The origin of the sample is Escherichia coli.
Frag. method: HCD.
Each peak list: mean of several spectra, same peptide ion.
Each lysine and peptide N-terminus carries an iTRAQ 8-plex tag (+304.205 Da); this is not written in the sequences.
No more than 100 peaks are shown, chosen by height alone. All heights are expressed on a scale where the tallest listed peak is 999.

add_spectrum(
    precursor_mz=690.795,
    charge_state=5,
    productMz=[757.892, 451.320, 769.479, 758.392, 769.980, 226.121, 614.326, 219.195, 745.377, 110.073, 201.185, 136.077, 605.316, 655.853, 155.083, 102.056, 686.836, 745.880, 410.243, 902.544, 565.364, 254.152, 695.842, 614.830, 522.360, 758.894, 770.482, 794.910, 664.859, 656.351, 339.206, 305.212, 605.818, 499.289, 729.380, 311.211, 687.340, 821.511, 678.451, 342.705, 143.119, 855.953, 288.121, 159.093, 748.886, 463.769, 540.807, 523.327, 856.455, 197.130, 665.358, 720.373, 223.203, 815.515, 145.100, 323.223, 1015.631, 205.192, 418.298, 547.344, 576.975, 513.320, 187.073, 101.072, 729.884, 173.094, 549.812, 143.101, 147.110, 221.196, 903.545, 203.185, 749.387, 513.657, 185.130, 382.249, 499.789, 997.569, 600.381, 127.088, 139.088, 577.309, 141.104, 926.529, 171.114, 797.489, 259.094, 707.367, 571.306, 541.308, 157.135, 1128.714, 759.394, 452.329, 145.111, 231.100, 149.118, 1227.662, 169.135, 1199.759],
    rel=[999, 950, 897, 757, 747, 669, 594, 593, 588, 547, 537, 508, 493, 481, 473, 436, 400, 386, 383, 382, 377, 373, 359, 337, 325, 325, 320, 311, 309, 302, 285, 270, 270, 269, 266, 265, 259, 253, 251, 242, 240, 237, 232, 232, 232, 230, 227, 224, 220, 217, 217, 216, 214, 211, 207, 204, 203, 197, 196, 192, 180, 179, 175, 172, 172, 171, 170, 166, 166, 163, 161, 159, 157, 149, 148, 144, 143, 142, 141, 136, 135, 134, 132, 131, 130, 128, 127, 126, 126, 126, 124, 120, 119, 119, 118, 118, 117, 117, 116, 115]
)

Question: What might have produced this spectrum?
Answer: LEHIEATETEGITALPGAIALLSHLNK
Est. probability: 0.99
Runners-up: nothing close

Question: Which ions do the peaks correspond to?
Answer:
451.320 y1
565.364 y2
678.451 y3
815.515 y4
902.544 y5
1015.631 y6
1128.714 y7
1199.759 y8
600.381 y8++
769.479 y12++
513.320 y12+++
418.298 b1
547.344 b2
342.705 b3++
797.489 b4
926.529 b5
463.769 b5++
997.569 b6
499.289 b6++
549.812 b7++
1227.662 b8
664.859 b9++
729.380 b10++
757.892 b11++
540.807 b7-H2O++
655.853 b9-H2O++
720.373 b10-H2O++
748.886 b11-H2O++
855.953 b13-H2O++
127.088 internal PG-CO
143.119 internal GI-CO
145.100 internal AT-CO
155.083 internal PG
157.135 internal AL-CO
171.114 internal GI
173.094 internal AT
185.130 internal AL
187.073 internal EG
226.121 internal PGA
231.100 internal TE
288.121 internal TEG
339.206 internal ALPG
410.243 internal PGAIA
523.327 internal PGAIAL
102.056 imm E
110.073 imm H
305.212 cleaved tag
452.329 y1 iso1
499.789 b6++ iso1
513.657 y12+++ iso1
541.308 b7-H2O++ iso1
656.351 b9-H2O++ iso1
665.358 b9++ iso1
729.884 b10++ iso1
749.387 b11-H2O++ iso1
758.392 b11++ iso1
758.894 b11++ iso2
759.394 b11++ iso3
769.980 y12++ iso1
770.482 y12++ iso2
856.455 b13-H2O++ iso1
903.545 y5 iso1

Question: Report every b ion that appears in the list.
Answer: b1, b2, b3, b4, b5, b6, b7, b8, b9, b10 and b11.

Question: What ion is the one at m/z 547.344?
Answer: m/z 547.344 is labelled b2, which refers to the first 2 residues (LE), charge 1+.